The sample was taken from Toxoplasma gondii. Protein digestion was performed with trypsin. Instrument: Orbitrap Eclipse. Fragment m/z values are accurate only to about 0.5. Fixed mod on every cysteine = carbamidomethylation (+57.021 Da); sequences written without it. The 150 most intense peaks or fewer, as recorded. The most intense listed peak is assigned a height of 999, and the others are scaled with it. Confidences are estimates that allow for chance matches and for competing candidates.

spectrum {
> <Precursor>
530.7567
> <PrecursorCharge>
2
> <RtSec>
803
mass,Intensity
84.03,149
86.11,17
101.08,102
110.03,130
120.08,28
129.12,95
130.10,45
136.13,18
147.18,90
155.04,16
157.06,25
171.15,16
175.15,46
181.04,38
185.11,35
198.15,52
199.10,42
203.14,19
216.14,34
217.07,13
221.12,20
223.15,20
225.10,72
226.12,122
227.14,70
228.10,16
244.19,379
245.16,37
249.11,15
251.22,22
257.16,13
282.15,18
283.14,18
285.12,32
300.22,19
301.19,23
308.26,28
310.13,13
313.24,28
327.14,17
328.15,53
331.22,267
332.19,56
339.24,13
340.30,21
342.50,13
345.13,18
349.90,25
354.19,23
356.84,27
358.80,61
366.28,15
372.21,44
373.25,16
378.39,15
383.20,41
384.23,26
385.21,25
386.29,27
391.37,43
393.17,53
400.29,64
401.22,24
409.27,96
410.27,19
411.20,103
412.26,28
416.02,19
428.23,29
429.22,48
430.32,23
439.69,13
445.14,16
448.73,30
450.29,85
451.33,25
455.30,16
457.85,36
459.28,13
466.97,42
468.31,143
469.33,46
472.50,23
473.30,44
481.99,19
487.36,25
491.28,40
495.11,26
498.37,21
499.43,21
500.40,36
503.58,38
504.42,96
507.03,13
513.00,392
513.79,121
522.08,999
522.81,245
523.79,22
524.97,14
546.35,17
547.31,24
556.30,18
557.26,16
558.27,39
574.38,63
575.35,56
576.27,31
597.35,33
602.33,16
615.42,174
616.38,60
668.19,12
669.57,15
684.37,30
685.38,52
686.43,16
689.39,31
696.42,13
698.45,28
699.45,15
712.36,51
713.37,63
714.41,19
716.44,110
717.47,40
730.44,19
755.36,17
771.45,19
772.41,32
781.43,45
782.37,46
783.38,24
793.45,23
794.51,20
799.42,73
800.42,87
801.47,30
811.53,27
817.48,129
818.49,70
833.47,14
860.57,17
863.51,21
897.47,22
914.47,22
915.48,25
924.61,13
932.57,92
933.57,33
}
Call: QDTTFHSPK
Match probability: 0.99
Mods: none
Share of listed intensity explained: 48%
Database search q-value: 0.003
Taxon: Toxoplasma gondii
Neutral mass: 1059.499 Da
Peaks accounted for: 101.08 is a1, 110.03 is imm H, 120.08 is imm F, 129.12 is y1-H2O, 147.18 is y1, 216.14 is a2, 226.12 is b2-H2O, 244.19 is y2 or b2, 313.24 is y3-H2O, 328.15 is b3-NH3, 331.22 is y3, 409.27 is y7 2+ or b7 2+, 428.23 is b4-H2O, 429.22 is b4-NH3, 450.29 is y4-H2O, 468.31 is y4, 469.33 is y4 isotope, 522.08 is parent-H2O 2+, 597.35 is y5-H2O, 615.42 is y5, 616.38 is y5 isotope, 698.45 is y6-H2O, 712.36 is b6-H2O, 713.37 is b6-NH3, 714.41 is b6-NH3 isotope, 716.44 is y6, 717.47 is y6 isotope, 800.42 is b7-NH3 or y7-NH3, 817.48 is y7, 818.49 is y7 isotope, 897.47 is b8-NH3, 915.48 is y8-NH3, 932.57 is y8, 933.57 is y8 isotope